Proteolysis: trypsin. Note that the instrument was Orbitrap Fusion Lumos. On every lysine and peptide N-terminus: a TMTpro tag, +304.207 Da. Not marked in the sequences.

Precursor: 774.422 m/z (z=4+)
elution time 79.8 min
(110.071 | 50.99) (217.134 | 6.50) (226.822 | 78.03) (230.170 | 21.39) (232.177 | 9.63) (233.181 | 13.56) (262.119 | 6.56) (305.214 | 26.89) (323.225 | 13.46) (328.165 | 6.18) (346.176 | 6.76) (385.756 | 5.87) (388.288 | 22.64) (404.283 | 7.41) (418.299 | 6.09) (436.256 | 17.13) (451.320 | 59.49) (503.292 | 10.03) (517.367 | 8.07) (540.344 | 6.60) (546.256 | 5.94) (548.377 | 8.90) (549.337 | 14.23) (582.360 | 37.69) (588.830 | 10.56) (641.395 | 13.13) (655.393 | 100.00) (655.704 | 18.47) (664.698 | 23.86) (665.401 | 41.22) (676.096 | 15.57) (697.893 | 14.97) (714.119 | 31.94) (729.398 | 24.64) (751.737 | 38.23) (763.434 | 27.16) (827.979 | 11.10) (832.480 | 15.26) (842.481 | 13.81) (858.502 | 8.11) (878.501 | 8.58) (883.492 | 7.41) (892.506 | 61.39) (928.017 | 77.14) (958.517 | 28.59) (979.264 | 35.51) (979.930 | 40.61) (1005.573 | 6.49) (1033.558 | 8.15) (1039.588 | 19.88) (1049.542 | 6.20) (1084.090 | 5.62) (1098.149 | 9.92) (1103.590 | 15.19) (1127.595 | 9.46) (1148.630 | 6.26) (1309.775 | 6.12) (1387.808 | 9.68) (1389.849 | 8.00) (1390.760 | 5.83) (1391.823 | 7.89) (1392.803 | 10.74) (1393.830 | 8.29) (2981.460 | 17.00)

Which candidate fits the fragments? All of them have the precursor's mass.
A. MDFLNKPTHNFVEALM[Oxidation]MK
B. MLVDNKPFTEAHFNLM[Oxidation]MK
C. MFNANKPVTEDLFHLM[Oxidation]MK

Answer: B

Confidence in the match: confident, 98%
Peak assignments:
451.320	y1
582.360	y2
729.398	y3
842.481	y4
1103.590	y6
436.256	b1
549.337	b2
763.434	b4
1309.775	b6
655.393	b6++
827.979	b9++
892.506	b10++
928.017	b11++
664.698	b12+++
751.737	b14+++
665.401	y3-CH4SO
1039.588	y6-CH4SO
883.492	b10-H2O++
262.119	internal FN
328.165	internal PFT-H2O
346.176	internal PFT
546.256	internal PFTEA
110.071	imm H
305.214	cleaved tag